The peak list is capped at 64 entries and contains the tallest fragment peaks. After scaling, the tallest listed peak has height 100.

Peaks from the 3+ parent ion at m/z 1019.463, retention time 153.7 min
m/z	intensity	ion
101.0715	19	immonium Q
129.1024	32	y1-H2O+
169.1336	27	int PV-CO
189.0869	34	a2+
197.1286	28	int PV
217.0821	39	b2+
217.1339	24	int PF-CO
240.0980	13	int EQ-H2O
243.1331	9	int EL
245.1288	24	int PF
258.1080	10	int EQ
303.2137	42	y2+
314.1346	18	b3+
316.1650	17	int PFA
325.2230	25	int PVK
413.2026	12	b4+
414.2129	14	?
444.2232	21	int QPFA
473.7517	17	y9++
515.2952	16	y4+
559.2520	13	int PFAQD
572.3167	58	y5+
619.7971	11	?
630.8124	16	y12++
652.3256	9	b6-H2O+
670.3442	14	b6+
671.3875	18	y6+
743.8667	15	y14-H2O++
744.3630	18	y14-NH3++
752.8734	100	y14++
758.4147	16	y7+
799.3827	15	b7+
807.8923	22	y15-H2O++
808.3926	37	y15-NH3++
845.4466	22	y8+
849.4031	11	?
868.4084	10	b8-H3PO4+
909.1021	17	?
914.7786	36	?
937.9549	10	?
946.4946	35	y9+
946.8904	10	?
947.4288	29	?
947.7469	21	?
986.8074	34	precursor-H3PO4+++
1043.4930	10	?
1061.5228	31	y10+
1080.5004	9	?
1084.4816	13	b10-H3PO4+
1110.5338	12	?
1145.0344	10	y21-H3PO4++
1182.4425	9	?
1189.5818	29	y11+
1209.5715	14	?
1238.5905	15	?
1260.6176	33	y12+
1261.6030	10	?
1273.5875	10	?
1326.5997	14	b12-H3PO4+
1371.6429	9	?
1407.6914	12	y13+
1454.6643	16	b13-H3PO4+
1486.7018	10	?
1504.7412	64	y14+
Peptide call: SEPVKEES(ph)SELEQPFAQDTSSVGPDRK [moderate, 70%] or SEPVKEESS(ph)ELEQPFAQDTSSVGPDRK [very weak, 30%]
The doubt is over which residue is modified.
Neutral mass: 3055.367 Da

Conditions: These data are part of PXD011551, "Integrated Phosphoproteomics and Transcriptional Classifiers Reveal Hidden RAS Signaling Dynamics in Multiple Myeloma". The analysed material came from Homo sapiens. Sample details: health: multiple myeloma; strain: AMO-1; extract: phosphopeptide enrichment (Fe3+-IMAC). enzyme=trypsin. Instrument used: Q Exactive Plus. Fragmentation used: HCD.